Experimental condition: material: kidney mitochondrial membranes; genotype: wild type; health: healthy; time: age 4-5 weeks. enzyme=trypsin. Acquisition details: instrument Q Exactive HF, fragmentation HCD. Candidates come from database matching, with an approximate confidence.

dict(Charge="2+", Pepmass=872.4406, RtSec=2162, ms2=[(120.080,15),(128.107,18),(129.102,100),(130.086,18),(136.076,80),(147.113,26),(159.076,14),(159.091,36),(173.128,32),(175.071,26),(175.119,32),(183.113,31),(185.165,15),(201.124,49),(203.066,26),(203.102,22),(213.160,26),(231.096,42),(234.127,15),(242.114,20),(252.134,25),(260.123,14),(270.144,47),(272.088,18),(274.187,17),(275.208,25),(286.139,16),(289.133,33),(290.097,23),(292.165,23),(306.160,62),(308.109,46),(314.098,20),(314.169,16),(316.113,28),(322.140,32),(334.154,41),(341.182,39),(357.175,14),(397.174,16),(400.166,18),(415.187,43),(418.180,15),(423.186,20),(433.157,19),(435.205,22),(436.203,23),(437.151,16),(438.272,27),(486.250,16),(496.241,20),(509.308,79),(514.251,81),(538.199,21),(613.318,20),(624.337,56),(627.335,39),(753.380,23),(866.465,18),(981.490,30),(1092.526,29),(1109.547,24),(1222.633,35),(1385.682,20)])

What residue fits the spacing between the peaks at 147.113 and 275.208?
The peaks are 128.095 apart, matching lysine (K) with residue mass 128.095.

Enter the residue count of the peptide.
Peptide length = 15 residues.

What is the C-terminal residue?
Lysine (K)

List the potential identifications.
* VTSAYLQDIEN(deam)AYKK (0.99)

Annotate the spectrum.
y1-H2O (129.102), immonium Y (136.076), y4 (509.308), y5 (624.337), b2 (201.124), b3-H2O (270.144), b4-H2O (341.182), y10 (1222.633), internal SAY (322.140), a2 (173.128), b2-H2O (183.113), y8 (981.490), y9-NH3 (1092.526), internal EN(deam)A (316.113), y3 (438.272), y1 (147.113), y2 (275.208), y9 (1109.547), y6 (753.380), internal TSAY (423.186), internal TSA-H2O (242.114), y7 (866.465), y1-NH3 (130.086), internal LQD (357.175), internal TSA (260.123)

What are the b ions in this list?
b2.

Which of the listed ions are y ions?
y1, y2, y3, y4, y5, y6, y7, y8, y9 and y10.

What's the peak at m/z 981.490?
The annotation at m/z 981.490 is y8, which stands for the last 8 residues (DIENAYKK), charge 1+.